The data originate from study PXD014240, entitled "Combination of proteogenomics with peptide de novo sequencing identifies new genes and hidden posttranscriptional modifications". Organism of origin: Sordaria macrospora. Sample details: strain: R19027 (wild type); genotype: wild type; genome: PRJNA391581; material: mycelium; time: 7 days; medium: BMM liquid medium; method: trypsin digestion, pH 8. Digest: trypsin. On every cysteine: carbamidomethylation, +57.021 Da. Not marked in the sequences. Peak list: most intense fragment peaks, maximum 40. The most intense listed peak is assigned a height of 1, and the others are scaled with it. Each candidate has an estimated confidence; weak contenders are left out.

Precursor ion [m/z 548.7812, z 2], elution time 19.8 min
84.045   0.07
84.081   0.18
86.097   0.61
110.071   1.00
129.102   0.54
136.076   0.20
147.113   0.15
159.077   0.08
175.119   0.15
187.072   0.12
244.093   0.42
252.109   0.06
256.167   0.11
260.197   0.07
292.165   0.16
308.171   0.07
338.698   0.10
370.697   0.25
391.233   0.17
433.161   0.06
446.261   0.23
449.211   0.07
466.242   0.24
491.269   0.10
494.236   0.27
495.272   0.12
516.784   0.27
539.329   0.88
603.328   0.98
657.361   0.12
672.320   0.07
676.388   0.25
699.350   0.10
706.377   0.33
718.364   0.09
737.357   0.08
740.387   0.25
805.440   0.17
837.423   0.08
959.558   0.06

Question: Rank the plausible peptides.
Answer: DAGLHPAM(ox)LR
Confidence in the match: secure, 99%

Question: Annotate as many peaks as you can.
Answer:
| m/z | ion |
|---|---|
| 86.097 | imm. L/I |
| 110.071 | imm. H |
| 159.077 | a(2) |
| 175.119 | y(1) |
| 187.072 | b(2) |
| 244.093 | b(3) |
| 308.171 | internal-GLH |
| 338.698 | y(6)-64^2 |
| 370.697 | y(6)^2 |
| 466.242 | a(5) |
| 491.269 | y(9)^2 |
| 494.236 | b(5) |
| 516.784 | p-64^2 |
| 539.329 | y(5)-64 |
| 603.328 | y(5) |
| 676.388 | y(6)-64 |
| 740.387 | y(6) |

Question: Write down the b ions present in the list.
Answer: b2, b3 and b5.

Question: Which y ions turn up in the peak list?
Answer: y1, y5, y6 and y9.

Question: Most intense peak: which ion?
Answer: What appears at m/z 110.071 is imm. H, namely the immonium ion of histidine.